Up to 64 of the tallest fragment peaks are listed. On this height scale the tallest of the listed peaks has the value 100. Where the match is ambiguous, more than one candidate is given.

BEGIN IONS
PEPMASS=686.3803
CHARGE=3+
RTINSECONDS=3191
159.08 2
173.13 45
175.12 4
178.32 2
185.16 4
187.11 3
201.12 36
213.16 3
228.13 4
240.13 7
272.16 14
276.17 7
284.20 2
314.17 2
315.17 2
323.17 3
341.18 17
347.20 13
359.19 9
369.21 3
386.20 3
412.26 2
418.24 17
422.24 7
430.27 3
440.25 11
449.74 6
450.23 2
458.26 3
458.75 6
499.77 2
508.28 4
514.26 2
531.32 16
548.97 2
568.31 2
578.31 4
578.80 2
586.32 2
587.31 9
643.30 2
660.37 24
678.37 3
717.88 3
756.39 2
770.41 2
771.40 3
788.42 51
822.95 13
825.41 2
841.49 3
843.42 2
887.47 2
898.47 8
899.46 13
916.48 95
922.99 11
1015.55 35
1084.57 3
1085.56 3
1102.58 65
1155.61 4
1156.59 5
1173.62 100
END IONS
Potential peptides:
1) VIAEPLGGAHRDPAAAAATIR (90%)
Modifications: none | Chemical formula: C89H149N29O27 | Calculated monoisotopic mass: 2056.1178 Da | Precursor error: +0.6 ppm | Matched intensity: 8% | Bond coverage: 7 of 20 | Measured neutral mass: 2056.119 Da | Stretches of unproven order: V1-I2, P5-L6, G7-D12, P13-A16, A17-I20
Annotated peaks: 175.12 [y1], 185.16 [a2], 213.16 [b2], 284.20 [b3], 531.32 [y5], 717.88 [y15 2+], 822.95 [y17 2+], 841.49 [y9], 887.47 [y18 2+], 922.99 [y19 2+]

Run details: Recorded for this sample: organism: Homo sapiens; method: Orbitrap Fusion Lumos, trypsin digest, EThcD. Proteolytic enzyme: trypsin. The technique used to fragment the peptides was HCD.